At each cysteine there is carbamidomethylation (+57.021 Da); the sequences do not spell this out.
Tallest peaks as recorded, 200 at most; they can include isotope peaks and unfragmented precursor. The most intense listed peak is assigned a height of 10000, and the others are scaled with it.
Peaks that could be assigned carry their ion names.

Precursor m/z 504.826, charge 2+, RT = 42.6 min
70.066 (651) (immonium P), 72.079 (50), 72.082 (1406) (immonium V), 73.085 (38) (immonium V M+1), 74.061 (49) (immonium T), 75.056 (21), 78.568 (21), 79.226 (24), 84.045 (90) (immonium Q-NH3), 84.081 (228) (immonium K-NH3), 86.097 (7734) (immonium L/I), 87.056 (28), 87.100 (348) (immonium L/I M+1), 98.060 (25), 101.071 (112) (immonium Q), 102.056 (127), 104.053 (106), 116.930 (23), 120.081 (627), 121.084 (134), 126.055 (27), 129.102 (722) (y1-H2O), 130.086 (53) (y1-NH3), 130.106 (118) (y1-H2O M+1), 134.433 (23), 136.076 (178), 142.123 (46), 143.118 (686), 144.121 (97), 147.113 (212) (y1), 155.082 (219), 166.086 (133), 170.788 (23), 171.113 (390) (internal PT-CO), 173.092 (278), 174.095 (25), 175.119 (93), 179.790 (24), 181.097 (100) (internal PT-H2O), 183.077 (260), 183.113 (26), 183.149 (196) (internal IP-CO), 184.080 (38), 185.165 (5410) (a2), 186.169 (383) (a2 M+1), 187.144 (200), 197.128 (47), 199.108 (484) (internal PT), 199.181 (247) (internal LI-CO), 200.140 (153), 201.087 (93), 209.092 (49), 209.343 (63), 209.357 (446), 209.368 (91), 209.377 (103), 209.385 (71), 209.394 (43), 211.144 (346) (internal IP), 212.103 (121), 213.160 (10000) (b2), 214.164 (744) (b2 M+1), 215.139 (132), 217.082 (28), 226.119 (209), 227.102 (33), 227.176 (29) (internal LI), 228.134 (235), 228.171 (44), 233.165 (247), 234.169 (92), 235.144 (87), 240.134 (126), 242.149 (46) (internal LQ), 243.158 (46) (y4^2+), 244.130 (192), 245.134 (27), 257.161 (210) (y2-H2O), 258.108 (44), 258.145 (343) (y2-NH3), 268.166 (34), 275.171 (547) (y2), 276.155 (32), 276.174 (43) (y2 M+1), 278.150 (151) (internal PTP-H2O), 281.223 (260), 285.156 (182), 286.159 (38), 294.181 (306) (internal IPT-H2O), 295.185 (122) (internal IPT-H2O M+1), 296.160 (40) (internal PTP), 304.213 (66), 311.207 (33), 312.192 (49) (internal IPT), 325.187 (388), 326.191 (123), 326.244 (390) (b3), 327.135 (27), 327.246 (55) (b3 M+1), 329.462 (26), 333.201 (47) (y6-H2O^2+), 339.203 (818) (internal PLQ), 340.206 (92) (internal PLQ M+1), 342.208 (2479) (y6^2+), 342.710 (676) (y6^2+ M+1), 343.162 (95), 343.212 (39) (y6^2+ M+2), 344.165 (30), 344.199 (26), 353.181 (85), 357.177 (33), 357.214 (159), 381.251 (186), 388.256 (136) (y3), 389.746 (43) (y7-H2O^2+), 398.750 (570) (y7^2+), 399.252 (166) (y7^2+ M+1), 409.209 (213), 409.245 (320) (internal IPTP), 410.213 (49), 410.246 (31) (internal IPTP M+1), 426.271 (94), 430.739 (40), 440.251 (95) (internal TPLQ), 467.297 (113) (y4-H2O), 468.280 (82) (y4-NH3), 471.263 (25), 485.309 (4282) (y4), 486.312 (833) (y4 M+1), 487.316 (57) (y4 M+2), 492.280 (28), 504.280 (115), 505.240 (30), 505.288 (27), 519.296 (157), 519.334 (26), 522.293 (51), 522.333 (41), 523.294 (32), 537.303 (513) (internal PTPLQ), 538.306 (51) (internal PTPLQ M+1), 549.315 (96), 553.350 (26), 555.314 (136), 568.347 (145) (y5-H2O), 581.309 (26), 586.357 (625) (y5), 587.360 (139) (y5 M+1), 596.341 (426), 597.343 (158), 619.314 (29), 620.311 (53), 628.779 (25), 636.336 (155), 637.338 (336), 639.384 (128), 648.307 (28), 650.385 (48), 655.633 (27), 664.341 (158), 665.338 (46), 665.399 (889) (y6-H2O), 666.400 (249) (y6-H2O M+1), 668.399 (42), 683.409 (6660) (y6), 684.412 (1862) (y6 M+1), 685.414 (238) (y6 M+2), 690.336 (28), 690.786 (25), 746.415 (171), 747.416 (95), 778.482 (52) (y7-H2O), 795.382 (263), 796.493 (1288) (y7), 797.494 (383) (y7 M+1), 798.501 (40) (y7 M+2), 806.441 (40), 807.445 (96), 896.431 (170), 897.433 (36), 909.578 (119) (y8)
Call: VLIPTPLQK
Certainty: very high, 99%
Modifications: none | Calculated monoisotopic mass: 1007.6379 Da | Intensity explained: 83% | Neutral mass: 1007.637 Da

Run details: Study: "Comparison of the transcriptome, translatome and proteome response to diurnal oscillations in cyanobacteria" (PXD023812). Organism of origin: Synechocystis sp. PCC 6803 substr. GT-I. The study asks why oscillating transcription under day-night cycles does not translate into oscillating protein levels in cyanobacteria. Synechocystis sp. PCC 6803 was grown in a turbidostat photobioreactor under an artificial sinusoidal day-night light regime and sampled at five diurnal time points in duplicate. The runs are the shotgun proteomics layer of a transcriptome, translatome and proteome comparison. Recorded for this sample: strain: PCC 6803 substrain GT-I; material: cells; medium: BG-11; setting: turbidostat photobioreactor, artificial day-night light regime, 7% CO2. Proteins were cut into peptides with trypsin. Peptides were fragmented with HCD and the spectra were recorded on Q Exactive HF.